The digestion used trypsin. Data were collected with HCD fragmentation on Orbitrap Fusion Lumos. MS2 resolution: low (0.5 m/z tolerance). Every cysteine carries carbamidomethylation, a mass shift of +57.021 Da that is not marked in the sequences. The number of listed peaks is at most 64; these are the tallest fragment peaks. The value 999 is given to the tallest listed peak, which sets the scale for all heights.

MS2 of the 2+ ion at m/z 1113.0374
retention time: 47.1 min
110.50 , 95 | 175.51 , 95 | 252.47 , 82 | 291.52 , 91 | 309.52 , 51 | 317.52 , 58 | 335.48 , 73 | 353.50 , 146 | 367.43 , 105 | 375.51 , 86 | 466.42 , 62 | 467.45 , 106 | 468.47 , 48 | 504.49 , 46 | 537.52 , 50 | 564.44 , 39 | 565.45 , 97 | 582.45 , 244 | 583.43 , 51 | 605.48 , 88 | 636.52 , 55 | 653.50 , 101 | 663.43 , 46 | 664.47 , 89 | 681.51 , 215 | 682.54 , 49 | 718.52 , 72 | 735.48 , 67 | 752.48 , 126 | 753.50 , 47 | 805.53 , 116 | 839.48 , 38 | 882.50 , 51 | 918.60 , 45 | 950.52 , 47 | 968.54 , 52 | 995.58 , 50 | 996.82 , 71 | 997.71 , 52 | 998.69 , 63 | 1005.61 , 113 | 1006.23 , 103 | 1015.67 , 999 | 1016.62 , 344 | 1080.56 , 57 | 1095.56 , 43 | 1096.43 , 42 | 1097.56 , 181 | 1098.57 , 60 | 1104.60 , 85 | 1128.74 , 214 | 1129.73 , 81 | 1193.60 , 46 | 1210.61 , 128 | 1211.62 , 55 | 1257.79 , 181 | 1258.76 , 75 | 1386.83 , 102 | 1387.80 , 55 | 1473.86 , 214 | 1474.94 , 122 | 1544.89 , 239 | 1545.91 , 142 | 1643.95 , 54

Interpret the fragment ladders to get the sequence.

The precursor m/z of 1113.0374 at charge 2+ translates to a neutral mass of 2224.060 Da.

y series, read from the C-terminus, starting from water plus a proton (19.018):
y ion 375.51: +356.49 = an unread stretch
y ion 504.49: +128.98 = E
y ion 605.48: +100.99 = T
y ion 718.52: +113.04 = L/I
y ion 805.53: +87.01 = S
y ion 918.60: +113.07 = L/I
y ion 1015.67: +97.07 = P
y ion 1128.74: +113.07 = L/I
y ion 1257.79: +129.05 = E
y ion 1386.83: +129.04 = E
y ion 1473.86: +87.03 = S
y ion 1544.89: +71.03 = A
y ion 1643.95: +99.06 = V
Last y -> MH+ (whole peptide): 581.12 = an unread stretch

b series, reading in from the N-terminus, initial value a proton (1.007):
b ion 467.45: +466.44 = an unread stretch
b ion 582.45: +115.00 = D
b ion 681.51: +99.06 = V
b ion 752.48: +70.97 = A
b ion 839.48: +87.00 = S
b ion 968.54: +129.06 = E
b ion 1097.56: +129.02 = E
b ion 1210.61: +113.05 = L/I

Together the steps give {466.44}DVASEELPLSLTE{356.49}, with each open stretch written as its mass. Leu and Ile weigh the same, so both are written L.

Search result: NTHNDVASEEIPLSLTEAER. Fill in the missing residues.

NTHN accounts for the 466.44 gap (calc. 466.192).
AER accounts for the 356.49 gap (calc. 356.181).
Whole peptide: calculated 2224.061 Da, measured 2224.060.

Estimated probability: 99%
Labelled peaks: y3 375.51; y4 504.49; y5 605.48; y6 718.52; y7 805.53; y8 918.60; y9 1015.67; y10 1128.74; y11 1257.79; y12 1386.83; y13 1473.86; y14 1544.89; y15 1643.95; y18++ 1005.61; b4 467.45; b5 582.45; b6 681.51; b7 752.48; b8 839.48; b9 968.54; b10 1097.56; b11 1210.61; y9-NH3 998.69; b5-H2O 564.44; b6-H2O 663.43; b6-NH3 664.47; b7-NH3 735.48; b9-H2O 950.52; b10-NH3 1080.56; b11-NH3 1193.60; a6 653.50; b5 13C 583.43; b6 13C 682.54; b7 13C 753.50; y9 13C 1016.62; b10 13C 1098.57; y10 13C 1129.73; b11 13C 1211.62; y11 13C 1258.76; y12 13C 1387.80; y13 13C 1474.94; y14 13C 1545.91